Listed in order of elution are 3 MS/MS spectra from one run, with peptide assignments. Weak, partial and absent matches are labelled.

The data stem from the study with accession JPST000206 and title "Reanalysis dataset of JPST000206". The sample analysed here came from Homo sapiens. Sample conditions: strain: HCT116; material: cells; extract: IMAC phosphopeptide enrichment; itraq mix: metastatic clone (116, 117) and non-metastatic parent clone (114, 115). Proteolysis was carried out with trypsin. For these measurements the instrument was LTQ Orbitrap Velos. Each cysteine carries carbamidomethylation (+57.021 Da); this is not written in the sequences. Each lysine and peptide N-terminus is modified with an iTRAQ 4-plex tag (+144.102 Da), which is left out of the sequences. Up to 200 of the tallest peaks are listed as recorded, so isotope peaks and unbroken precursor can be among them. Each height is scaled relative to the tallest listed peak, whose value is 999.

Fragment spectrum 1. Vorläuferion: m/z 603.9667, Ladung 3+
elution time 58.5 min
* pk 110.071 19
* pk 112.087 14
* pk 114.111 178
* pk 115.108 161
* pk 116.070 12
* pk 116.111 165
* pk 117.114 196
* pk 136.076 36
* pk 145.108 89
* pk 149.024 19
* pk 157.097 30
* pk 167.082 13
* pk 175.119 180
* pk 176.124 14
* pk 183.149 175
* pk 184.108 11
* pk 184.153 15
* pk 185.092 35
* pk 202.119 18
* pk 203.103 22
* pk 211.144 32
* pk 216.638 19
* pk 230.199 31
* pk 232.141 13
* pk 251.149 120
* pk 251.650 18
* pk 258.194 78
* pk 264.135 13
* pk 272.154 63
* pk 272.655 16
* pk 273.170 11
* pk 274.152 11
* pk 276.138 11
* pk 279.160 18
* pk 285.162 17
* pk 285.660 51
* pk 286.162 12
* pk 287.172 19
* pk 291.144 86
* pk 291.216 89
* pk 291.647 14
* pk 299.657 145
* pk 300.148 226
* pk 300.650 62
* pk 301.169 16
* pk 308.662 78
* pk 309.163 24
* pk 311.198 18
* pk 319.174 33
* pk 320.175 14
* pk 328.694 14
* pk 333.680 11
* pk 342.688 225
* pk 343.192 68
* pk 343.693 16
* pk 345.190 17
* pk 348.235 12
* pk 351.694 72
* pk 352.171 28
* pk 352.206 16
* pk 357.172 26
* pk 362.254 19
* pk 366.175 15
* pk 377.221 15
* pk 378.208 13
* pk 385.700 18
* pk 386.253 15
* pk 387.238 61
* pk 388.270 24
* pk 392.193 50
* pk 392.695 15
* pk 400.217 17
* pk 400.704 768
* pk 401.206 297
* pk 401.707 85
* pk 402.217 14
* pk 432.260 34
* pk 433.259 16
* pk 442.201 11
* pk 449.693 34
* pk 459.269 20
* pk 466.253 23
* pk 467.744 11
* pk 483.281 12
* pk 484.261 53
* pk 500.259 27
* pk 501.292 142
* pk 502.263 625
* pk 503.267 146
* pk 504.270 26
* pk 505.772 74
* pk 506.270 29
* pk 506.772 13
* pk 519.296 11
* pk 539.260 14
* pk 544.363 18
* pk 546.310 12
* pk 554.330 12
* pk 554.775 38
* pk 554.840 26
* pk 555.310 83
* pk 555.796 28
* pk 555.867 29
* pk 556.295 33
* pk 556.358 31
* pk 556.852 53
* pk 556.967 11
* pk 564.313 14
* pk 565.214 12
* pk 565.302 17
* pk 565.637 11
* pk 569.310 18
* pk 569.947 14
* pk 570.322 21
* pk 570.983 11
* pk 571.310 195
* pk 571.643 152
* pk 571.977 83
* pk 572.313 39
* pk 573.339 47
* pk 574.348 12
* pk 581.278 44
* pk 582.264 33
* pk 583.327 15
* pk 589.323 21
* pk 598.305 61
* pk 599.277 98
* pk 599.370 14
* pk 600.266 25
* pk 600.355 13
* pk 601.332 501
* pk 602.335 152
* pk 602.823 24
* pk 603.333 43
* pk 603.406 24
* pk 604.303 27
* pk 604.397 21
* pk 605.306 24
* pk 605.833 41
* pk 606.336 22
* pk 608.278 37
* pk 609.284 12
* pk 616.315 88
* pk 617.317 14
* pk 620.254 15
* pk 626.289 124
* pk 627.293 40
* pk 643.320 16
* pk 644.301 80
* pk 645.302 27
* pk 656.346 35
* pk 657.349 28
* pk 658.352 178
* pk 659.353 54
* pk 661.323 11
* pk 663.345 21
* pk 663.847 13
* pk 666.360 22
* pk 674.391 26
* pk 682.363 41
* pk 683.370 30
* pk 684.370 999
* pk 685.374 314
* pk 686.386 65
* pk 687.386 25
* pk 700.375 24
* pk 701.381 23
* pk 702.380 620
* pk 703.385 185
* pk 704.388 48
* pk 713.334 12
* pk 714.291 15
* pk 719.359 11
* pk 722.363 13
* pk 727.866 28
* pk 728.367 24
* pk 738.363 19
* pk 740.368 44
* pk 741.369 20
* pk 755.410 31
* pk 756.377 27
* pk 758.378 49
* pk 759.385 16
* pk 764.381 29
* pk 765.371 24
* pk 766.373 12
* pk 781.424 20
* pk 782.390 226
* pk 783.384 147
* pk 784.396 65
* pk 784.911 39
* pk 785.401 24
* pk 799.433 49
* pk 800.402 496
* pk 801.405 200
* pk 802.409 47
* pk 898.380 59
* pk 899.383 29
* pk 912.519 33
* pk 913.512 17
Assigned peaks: 175.119 -> y1+; 216.638 -> y3++; 714.291 -> y5+; 898.380 -> y7+; 449.693 -> y7++; 258.194 -> b1+; 387.238 -> b2+; 502.263 -> b3+; 601.332 -> b4+; 702.380 -> b5+; 799.433 -> b6+; 912.519 -> b7+; 501.292 -> y4-H3PO4+; 251.149 -> y4-H3PO4++; 616.315 -> y5-H3PO4+; 308.662 -> y5-H3PO4++; 800.402 -> y7-H3PO4+; 400.704 -> y7-H3PO4++; 505.772 -> y9-H3PO4++; 556.295 -> y10-H3PO4++; 605.833 -> y11-H3PO4++; 663.345 -> y12-H3PO4++; 727.866 -> y13-H3PO4++; 583.327 -> b4-H2O+; 684.370 -> b5-H2O+; 781.424 -> b6-H2O+; 230.199 -> a1+; 573.339 -> a4+; 571.310 -> parent-H3PO4+++; 157.097 -> int. PS-CO; 167.082 -> int. PS-H2O; 183.149 -> int. PI-CO; 185.092 -> int. PS; 211.144 -> int. PI; 112.087 -> immonium R-NH3; 145.108 -> tag ion; 114.111 -> tag reporter; 115.108 -> tag reporter; 116.111 -> tag reporter; 117.114 -> tag reporter; 176.124 -> y1+ M+1; 184.153 -> int. PI-CO M+1; 251.650 -> y4-H3PO4++ M+1; 309.163 -> y5-H3PO4++ M+1; 401.206 -> y7-H3PO4++ M+1; 401.707 -> y7-H3PO4++ M+2; 503.267 -> b3+ M+1; 504.270 -> b3+ M+2; 506.270 -> y9-H3PO4++ M+1; 506.772 -> y9-H3PO4++ M+2; 571.643 -> parent-H3PO4+++ M+1; 571.977 -> parent-H3PO4+++ M+2; 572.313 -> parent-H3PO4+++ M+3; 602.335 -> b4+ M+1; 603.333 -> b4+ M+2; 606.336 -> y11-H3PO4++ M+1; 617.317 -> y5-H3PO4+ M+1; 663.847 -> y12-H3PO4++ M+1; 685.374 -> b5-H2O+ M+1; 703.385 -> b5+ M+1; 704.388 -> b5+ M+2; 728.367 -> y13-H3PO4++ M+1; 801.405 -> y7-H3PO4+ M+1; 802.409 -> y7-H3PO4+ M+2; 899.383 -> y7+ M+1
Peptide: IEDVTPIPSDS(ph)TRR
Confidence: 0.80
Next best: IEDVTPIPSDST(ph)RR, probability 0.20
Species: Homo sapiens

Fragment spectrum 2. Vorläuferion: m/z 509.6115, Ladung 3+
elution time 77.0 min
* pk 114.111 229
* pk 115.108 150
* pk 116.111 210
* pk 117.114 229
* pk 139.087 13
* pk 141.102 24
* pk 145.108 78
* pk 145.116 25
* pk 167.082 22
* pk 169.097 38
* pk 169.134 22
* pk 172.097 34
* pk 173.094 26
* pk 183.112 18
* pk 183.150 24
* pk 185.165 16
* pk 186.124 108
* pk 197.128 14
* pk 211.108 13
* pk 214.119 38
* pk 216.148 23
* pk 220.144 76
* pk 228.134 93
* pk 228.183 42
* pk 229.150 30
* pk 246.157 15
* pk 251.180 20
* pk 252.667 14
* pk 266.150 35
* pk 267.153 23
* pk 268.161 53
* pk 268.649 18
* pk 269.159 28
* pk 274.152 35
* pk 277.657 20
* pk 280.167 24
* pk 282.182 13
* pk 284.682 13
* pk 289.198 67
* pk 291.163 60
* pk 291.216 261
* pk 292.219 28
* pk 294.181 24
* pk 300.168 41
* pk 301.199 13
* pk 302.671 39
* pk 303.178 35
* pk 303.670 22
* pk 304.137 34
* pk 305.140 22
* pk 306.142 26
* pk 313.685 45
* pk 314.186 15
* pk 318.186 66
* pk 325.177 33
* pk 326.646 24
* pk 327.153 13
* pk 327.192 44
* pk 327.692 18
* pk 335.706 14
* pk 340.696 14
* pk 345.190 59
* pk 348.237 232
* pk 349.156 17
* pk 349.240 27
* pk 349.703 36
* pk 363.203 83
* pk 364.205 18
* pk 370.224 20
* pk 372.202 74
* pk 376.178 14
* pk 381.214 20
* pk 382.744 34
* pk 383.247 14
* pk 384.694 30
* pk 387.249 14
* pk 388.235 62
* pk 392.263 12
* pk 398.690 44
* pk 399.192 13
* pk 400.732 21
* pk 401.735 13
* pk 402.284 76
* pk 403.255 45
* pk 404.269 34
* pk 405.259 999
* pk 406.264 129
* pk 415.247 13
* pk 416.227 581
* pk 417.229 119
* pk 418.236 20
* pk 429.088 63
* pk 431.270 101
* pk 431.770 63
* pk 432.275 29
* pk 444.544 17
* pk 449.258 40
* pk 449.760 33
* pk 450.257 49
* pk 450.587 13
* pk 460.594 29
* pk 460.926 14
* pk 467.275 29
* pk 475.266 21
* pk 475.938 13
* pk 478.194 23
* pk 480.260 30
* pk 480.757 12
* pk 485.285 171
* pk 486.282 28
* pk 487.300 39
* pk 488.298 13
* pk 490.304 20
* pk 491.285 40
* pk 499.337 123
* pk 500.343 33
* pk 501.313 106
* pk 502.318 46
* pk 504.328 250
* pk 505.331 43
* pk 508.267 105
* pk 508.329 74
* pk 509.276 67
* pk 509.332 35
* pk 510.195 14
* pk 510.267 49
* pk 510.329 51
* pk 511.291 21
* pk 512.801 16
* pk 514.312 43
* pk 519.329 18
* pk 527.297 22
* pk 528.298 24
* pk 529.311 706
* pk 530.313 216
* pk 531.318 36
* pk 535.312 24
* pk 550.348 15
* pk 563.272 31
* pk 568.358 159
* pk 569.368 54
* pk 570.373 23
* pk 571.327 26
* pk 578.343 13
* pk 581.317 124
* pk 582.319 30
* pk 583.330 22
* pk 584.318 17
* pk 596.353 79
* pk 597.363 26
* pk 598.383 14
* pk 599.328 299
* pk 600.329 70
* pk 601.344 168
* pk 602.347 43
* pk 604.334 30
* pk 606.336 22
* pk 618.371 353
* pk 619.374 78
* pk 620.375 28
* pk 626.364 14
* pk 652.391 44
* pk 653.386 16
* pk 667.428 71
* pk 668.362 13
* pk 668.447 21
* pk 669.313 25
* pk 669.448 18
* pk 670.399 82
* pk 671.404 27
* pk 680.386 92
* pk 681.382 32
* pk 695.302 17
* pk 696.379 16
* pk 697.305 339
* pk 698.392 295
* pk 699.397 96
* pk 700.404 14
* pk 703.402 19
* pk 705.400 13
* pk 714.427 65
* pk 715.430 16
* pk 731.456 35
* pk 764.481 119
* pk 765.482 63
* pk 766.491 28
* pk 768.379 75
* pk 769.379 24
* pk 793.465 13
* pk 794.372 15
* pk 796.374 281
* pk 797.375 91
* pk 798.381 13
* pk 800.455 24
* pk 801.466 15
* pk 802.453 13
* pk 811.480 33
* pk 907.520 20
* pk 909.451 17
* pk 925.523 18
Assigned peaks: 291.216 -> y1+; 348.237 -> y2+; 405.259 -> y3+; 504.328 -> y4+; 252.667 -> y4++; 618.371 -> y5+; 731.456 -> y6+; 216.148 -> b1+; 303.178 -> b2+; 697.305 -> b5+; 796.374 -> b6+; 909.451 -> b7+; 387.249 -> y3-H2O+; 388.235 -> y3-NH3+; 487.300 -> y4-NH3+; 601.344 -> y5-NH3+; 714.427 -> y6-NH3+; 372.202 -> b3-H3PO4+; 485.285 -> b4-H3PO4+; 599.328 -> b5-H3PO4+; 698.392 -> b6-H3PO4+; 811.480 -> b7-H3PO4+; 925.523 -> b8-H3PO4+; 669.313 -> a5+; 768.379 -> a6+; 186.124 -> int. NV-CO; 214.119 -> int. NV; 228.134 -> int. LN; 114.111 -> tag reporter; 115.108 -> tag reporter; 116.111 -> tag reporter; 117.114 -> tag reporter; 292.219 -> y1+ M+1; 349.240 -> y2+ M+1; 406.264 -> y3+ M+1; 505.331 -> y4+ M+1; 600.329 -> b5-H3PO4+ M+1; 602.347 -> y5-NH3+ M+1; 619.374 -> y5+ M+1; 620.375 -> y5+ M+2; 699.397 -> b6-H3PO4+ M+1; 700.404 -> b6-H3PO4+ M+2; 715.430 -> y6-NH3+ M+1; 769.379 -> a6+ M+1; 797.375 -> b6+ M+1; 798.381 -> b6+ M+2
Peptide: ASS(ph)LNVLNVGGK
Confidence: 0.95
Molecular formula: C57[13C]6H112N17[15N]2O22P | Residues whose order the peaks leave open: S3-N5

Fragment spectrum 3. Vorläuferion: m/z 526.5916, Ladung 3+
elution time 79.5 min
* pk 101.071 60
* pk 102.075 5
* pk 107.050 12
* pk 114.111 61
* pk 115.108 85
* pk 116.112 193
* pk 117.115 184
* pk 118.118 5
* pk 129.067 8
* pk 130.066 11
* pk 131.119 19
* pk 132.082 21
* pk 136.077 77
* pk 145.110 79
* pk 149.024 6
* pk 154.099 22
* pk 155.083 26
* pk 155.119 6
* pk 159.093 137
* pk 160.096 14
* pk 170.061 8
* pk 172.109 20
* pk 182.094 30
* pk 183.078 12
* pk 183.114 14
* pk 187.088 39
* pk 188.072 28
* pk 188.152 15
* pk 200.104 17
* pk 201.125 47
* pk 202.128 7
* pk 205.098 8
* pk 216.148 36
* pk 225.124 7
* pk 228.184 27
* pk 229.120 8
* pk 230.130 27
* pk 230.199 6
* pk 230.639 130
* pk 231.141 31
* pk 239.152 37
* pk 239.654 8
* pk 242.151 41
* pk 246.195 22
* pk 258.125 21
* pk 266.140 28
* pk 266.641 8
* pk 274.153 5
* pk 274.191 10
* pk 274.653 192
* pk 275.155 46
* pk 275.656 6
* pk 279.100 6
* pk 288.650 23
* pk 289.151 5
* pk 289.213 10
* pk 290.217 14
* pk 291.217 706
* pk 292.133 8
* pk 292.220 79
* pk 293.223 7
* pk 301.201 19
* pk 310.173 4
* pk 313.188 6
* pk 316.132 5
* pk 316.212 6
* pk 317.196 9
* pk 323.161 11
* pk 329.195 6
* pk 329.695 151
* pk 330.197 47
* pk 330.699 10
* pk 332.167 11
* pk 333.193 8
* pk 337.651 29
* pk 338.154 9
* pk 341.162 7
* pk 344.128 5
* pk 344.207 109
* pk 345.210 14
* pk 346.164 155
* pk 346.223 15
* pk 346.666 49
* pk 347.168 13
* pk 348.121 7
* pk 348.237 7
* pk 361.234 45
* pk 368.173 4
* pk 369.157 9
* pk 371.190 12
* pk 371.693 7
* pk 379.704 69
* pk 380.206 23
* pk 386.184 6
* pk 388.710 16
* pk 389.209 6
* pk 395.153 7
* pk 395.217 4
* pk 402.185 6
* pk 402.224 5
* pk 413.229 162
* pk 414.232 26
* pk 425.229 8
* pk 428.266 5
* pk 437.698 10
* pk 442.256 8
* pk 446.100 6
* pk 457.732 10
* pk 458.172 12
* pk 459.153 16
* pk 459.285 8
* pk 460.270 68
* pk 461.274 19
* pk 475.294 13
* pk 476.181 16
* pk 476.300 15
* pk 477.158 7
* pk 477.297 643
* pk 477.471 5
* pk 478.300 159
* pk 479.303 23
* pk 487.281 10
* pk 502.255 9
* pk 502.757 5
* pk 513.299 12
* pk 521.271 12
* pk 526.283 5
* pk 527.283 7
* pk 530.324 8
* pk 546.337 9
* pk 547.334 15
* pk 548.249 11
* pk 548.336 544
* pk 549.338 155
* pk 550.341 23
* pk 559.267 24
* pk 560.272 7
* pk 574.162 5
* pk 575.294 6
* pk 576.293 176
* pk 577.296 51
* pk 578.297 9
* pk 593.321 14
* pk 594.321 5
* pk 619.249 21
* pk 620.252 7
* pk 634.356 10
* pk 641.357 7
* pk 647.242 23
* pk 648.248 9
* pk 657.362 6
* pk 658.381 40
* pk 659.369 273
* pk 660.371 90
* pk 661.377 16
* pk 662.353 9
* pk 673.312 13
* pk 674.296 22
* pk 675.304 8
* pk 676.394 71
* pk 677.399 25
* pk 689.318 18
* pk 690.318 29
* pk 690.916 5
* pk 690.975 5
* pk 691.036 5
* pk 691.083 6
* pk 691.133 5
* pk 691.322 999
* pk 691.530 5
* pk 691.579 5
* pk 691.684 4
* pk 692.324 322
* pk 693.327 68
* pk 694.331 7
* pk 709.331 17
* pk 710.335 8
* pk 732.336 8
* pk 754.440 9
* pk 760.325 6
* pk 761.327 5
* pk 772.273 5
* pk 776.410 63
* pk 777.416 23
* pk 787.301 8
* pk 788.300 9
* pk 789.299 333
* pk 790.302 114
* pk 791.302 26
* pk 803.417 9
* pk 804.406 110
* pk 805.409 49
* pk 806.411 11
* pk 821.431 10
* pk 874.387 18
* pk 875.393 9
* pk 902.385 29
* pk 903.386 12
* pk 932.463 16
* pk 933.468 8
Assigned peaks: 291.217 -> y1+; 477.297 -> y2+; 239.152 -> y2++; 548.336 -> y3+; 676.394 -> y4+; 216.148 -> b1+; 344.207 -> b2+; 789.299 -> b5+; 902.385 -> b6+; 274.191 -> y1-NH3+; 459.285 -> y2-H2O+; 460.270 -> y2-NH3+; 230.639 -> y2-NH3++; 530.324 -> y3-H2O+; 658.381 -> y4-H2O+; 659.369 -> y4-NH3+; 673.312 -> y9-NH3++; 413.229 -> b3-H3PO4+; 576.293 -> b4-H3PO4+; 691.322 -> b5-H3PO4+; 772.273 -> b5-NH3+; 804.406 -> b6-H3PO4+; 932.463 -> b7-H3PO4+; 188.152 -> a1+; 316.212 -> a2+; 874.387 -> a6+; 172.109 -> int. QA-CO; 200.104 -> int. QA; 201.125 -> int. DI-CO; 229.120 -> int. DI; 230.130 -> int. AW-CO; 242.151 -> int. IQ; 258.125 -> int. AW; 279.100 -> int. YD; 313.188 -> int. IQA; 386.184 -> int. QAW; 446.100 -> int. S(ph)YD; 574.162 -> int. QS(ph)YD; 101.071 -> immonium Q; 136.077 -> immonium Y; 159.093 -> immonium W; 145.110 -> tag ion; 114.111 -> tag reporter; 115.108 -> tag reporter; 116.112 -> tag reporter; 117.115 -> tag reporter; 102.075 -> immonium Q M+1; 118.118 -> tag reporter M+1; 160.096 -> immonium W M+1; 202.128 -> int. DI-CO M+1; 231.141 -> y2-NH3++ M+1; 239.654 -> y2++ M+1; 292.220 -> y1+ M+1; 293.223 -> y1+ M+2; 345.210 -> b2+ M+1; 414.232 -> b3-H3PO4+ M+1; 461.274 -> y2-NH3+ M+1; 478.300 -> y2+ M+1; 479.303 -> y2+ M+2; 549.338 -> y3+ M+1; 550.341 -> y3+ M+2; 577.296 -> b4-H3PO4+ M+1; 578.297 -> b4-H3PO4+ M+2; 660.371 -> y4-NH3+ M+1; 661.377 -> y4-NH3+ M+2; 677.399 -> y4+ M+1; 790.302 -> b5+ M+1; 791.302 -> b5+ M+2; 805.409 -> b6-H3PO4+ M+1; 806.411 -> b6-H3PO4+ M+2; 875.393 -> a6+ M+1; 903.386 -> b6+ M+1; 933.468 -> b7-H3PO4+ M+1
Peptide: AQS(ph)YDIQAWK
Confidence: 0.99
Molecular formula: C63[13C]6H105N16[15N]2O22P | Species: Homo sapiens | Residues whose order the peaks leave open: S3-D5